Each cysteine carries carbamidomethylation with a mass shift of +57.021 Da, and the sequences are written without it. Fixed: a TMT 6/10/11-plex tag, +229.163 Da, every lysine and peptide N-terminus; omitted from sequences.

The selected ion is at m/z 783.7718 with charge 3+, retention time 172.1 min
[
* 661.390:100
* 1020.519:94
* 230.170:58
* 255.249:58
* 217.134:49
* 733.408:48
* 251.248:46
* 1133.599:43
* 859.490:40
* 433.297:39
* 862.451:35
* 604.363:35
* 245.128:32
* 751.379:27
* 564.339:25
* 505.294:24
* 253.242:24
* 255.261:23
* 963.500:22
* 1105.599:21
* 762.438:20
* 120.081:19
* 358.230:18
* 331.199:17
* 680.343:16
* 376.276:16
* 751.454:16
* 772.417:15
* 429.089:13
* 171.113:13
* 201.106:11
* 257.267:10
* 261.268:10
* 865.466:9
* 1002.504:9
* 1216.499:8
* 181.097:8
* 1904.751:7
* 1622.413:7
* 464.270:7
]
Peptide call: QFVEETGLPFLPTPMGK 0.99
Modified residues: only the fixed ones; Molecular formula: C104[13C]8H175N21[15N]2O29S; Theoretical neutral mass: 2348.2856 Da; Explained intensity: 69%; Cleavages seen: 14 of 16; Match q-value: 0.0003; Observed mass: 2348.294 Da
Assigned peaks:
[
* 661.390:100 [y4]
* 1020.519:94 [b7]
* 230.170:58 [intact tag]
* 255.249:58 [unknown]
* 217.134:49 [internal PF-CO]
* 733.408:48 [b4]
* 251.248:46 [unknown]
* 1133.599:43 [b8]
* 859.490:40 [y6]
* 433.297:39 [y2]
* 862.451:35 [b5]
* 604.363:35 [b3]
* 245.128:32 [internal PF]
* 751.379:27 [unknown]
* 564.339:25 [y3]
* 505.294:24 [b2]
* 253.242:24 [unknown]
* 255.261:23 [unknown]
* 963.500:22 [b6]
* 1105.599:21 [unknown]
* 762.438:20 [y5]
* 120.081:19 [immonium F]
* 358.230:18 [b1]
* 331.199:17 [y4²⁺]
* 680.343:16 [unknown]
* 376.276:16 [y1]
* 751.454:16 [unknown]
* 772.417:15 [unknown]
* 429.089:13 [unknown]
* 171.113:13 [internal GL]
* 201.106:11 [unknown]
* 257.267:10 [unknown]
* 261.268:10 [unknown]
* 865.466:9 [unknown]
* 1002.504:9 [b7-H2O]
* 1216.499:8 [unknown]
* 181.097:8 [unknown]
* 1904.751:7 [unknown]
* 1622.413:7 [unknown]
* 464.270:7 [unknown]
]

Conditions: Organism(s): Cyprinodon variegatus. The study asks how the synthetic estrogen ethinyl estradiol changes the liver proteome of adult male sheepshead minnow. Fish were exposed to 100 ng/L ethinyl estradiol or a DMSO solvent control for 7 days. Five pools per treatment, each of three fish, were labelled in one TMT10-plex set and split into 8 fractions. Experimental condition: run type: fraction series; material: liver; sex: male; TMT mix: 5 ethinyl estradiol 100 ng/L pools and 5 solvent control (DMSO) pools; time: 7 days exposure. Digestion protease: trypsin. Instrument of acquisition: LTQ Orbitrap Elite.